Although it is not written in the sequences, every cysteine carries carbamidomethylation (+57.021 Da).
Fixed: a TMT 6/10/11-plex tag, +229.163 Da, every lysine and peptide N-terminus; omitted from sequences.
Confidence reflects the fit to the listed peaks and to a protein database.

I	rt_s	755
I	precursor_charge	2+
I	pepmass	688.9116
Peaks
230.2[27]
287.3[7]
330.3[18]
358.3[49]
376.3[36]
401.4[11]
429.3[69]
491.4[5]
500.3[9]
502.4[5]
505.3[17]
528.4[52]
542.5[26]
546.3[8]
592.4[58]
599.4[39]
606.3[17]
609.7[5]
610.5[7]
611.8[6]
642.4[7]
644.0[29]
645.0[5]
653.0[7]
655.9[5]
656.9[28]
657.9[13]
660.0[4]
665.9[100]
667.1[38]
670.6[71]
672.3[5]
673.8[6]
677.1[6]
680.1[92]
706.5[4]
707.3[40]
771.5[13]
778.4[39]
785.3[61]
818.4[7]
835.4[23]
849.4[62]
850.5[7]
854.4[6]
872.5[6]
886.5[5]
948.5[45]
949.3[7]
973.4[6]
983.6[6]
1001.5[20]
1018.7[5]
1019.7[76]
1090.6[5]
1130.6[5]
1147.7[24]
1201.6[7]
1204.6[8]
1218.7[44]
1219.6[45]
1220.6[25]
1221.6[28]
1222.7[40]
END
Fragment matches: 376.3 (y1 +K); 505.3 (y2 +E); 606.3 (y3 +T); 707.3 (y4 +T); 778.4 (y5 +A); 849.4 (y6 +A); 948.5 (y7 +V); 1019.7 (y8 +A); 1090.6 (y9 +A); 546.3 (y9^2); 287.3 (b1 +G); 429.3 (b3 +AA); 528.4 (b4 +V); 599.4 (b5 +A); 670.6 (b6 +A); 771.5 (b7 +T); 872.5 (b8 +T); 1001.5 (b9 +E); 983.6 (b9-H2O); 330.3 (a2); 401.4 (a3); 500.3 (a4); 642.4 (a6); 358.3 (b2 or y1-H2O); 680.1 (precursor-H2O^2); 850.5 (y6 M+1); 949.3 (y7 M+1)
Best match: GAAVAATTEK
Match confidence: 0.99
Mods: only the fixed ones | Formula: C54[13C]8H107N13[15N]2O19 | Theoretical neutral mass: 1375.8077 Da | Explained intensity: 53% | Cleavages seen: 9 of 9 | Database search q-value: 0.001 | Protein: Ferrochelatase, mitochondrial (Fech, P22315) | Termini: one end was not made by the enzyme | Order taken from the database: none

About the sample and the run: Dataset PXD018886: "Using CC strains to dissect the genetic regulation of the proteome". The origin of the sample is Mus musculus. Sample details: material: liver; strain: Collaborative Cross inbred strains (mixed); mixed: 10 Collaborative Cross mice of both sexes plus pooled reference channel. Protein digestion was performed with trypsin. MS instrument: Orbitrap Fusion Lumos | fragmentation: CID. The fragment scans are low resolution (about ±0.5 m/z).